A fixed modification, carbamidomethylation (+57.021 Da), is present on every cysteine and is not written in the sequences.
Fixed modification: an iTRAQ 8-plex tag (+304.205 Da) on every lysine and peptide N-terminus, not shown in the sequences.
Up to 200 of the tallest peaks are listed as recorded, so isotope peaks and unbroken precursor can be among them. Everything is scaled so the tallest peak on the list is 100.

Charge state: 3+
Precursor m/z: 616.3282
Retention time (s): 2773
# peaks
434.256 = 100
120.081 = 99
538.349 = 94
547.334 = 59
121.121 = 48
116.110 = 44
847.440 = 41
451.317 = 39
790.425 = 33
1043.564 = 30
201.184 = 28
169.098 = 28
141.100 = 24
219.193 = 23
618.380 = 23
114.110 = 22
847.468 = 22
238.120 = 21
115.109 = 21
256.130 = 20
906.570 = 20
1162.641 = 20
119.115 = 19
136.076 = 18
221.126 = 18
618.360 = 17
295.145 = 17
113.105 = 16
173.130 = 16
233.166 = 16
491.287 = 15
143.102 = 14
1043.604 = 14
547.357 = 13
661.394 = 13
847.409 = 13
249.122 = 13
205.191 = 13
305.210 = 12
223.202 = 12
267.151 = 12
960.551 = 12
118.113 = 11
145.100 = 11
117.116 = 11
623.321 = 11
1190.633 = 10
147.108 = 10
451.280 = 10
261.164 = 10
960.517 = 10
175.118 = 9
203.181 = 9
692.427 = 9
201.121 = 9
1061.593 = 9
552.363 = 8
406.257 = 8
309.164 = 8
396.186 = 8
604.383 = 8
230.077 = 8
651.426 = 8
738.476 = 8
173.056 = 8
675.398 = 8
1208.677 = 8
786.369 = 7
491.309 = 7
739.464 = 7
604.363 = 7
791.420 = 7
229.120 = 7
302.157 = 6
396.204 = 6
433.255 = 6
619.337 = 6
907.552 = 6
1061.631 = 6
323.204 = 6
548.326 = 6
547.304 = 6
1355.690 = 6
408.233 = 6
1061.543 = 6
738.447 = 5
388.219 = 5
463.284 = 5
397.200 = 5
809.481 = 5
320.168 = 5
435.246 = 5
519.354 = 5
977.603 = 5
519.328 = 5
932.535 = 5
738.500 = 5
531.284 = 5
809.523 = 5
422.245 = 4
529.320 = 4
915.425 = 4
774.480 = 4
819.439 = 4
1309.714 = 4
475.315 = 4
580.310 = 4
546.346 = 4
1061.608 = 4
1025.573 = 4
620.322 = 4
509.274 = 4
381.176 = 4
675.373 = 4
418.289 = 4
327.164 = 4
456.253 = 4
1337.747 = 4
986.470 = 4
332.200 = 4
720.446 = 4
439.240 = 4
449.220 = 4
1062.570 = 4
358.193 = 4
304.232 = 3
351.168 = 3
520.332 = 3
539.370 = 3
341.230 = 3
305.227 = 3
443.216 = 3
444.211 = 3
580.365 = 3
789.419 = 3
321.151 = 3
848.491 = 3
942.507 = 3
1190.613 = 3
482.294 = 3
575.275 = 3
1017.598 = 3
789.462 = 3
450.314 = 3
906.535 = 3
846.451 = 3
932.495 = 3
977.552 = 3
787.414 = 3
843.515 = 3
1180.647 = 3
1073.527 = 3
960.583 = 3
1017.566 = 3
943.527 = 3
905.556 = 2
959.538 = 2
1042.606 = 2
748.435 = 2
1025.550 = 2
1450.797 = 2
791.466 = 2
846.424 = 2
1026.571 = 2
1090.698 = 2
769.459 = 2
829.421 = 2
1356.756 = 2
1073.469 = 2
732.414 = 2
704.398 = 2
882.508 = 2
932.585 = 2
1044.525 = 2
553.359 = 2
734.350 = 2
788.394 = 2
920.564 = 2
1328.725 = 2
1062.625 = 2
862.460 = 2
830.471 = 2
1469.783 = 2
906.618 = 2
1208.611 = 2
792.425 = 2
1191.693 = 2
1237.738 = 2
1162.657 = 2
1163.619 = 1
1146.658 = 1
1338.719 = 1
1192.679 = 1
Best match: WLGLSAEYGN(deam)LYR
Assignment confidence: 0.70
Next best: none in contention
Measured neutral mass: 1845.963 Da
Annotation:
| m/z | ion |
|---|---|
| 175.118 | y(1) |
| 623.321 | y(5) |
| 786.369 | y(6) |
| 915.425 | y(7) |
| 986.470 | y(8) |
| 1073.469 | y(9) |
| 491.287 | b(1) |
| 604.383 | b(2) |
| 661.394 | b(3) |
| 774.480 | b(4) |
| 932.535 | b(6) |
| 1061.593 | b(7) |
| 320.168 | y(2)-H2O |
| 321.151 | y(2)-NH3 |
| 433.255 | y(3)-H2O |
| 843.515 | b(5)-H2O |
| 1043.564 | b(7)-H2O |
| 136.076 | Imm-Y |
| 305.210 | intact tag |
| 113.105 | tag reporter |
| 114.110 | tag reporter |
| 115.109 | tag reporter |
| 116.110 | tag reporter |
| 117.116 | tag reporter |
| 118.113 | tag reporter |
| 119.115 | tag reporter |
| 121.121 | tag reporter |

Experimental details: Source organism: Arachis hypogaea. Sample details: run type: fraction series; material: shell; extract: high-pH reversed-phase peptide fraction; itraq channels: mixed treatment conditions. Enzyme used for proteolysis: trypsin. Which instrument? TripleTOF 5600.